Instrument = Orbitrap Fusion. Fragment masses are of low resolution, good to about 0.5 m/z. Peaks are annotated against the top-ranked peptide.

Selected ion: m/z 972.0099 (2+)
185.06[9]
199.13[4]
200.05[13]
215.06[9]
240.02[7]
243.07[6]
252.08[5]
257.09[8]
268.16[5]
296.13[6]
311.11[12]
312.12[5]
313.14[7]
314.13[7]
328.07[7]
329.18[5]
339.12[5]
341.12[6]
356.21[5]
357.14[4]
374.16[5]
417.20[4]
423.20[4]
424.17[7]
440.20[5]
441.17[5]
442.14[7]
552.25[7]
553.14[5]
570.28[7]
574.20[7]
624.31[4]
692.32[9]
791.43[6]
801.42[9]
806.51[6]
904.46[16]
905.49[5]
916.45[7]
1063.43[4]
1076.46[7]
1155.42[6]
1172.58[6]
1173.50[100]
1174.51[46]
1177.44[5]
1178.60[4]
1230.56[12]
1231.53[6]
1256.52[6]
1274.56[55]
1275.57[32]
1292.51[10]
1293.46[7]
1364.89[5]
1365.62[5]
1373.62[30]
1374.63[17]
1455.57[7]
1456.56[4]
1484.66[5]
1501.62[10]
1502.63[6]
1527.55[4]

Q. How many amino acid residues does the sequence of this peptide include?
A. A total of 18 residues.

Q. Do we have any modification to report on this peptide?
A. Yes. Present: a heavy SILAC label on R18.

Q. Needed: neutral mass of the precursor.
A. It is 1942.005 Da, since (m/z − 1.00728) × 2 gives that value.

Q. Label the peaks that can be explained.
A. 1173.50 y11 | 1274.56 y12 | 1174.51 y11 M+1 | 1275.57 y12 M+1 | 1373.62 y13 | 1374.63 y13 M+1 | 904.46 y8 | 1501.62 y14 | 215.06 a2 | 185.06 y1 | 692.32 y6 | 442.14 b4 | 314.13 b3 | 552.25 b5-H2O | 1076.46 y10 | 424.17 b4-H2O | 570.28 b5 | 243.07 b2 | 1502.63 y14 M+1 | 791.43 y7 | 1256.52 y12-H2O | 341.12 y3 | 296.13 b3-H2O | 1484.66 y14-NH3 | 905.49 y8 M+1

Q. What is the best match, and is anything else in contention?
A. ELAQQVTPGDIVSTYGVR[Label:13C(6)15N(4)]
Confidence: 0.99
Next best: n/a

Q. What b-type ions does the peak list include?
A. b2, b3, b4 and b5.

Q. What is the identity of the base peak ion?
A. The peak at m/z 1173.50 is y11: the last 11 residues (PGDIVSTYGVR), charge 1+.

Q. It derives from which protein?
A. Bromodomain-containing protein 7 (BRD7, Q9NPI1), residues 595 to 612.